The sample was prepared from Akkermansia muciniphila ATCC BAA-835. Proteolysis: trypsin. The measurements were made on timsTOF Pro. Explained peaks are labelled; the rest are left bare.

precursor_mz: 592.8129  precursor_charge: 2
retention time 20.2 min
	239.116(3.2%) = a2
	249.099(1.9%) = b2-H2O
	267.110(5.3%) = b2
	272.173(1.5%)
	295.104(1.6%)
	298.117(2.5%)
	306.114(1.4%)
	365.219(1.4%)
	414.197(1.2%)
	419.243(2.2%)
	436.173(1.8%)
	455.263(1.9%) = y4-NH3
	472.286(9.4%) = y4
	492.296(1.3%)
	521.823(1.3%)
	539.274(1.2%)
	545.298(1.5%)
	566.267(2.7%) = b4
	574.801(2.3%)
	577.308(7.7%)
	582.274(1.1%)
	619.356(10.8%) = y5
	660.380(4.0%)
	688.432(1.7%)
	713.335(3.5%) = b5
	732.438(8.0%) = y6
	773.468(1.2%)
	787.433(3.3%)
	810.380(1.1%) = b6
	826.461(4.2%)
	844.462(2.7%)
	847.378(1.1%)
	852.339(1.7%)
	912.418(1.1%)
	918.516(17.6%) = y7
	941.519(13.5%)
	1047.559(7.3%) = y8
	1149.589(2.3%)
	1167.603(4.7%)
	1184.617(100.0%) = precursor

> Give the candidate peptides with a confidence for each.
HEWLFPLSR - 99%

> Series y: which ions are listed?
y4, y5, y6, y7 and y8.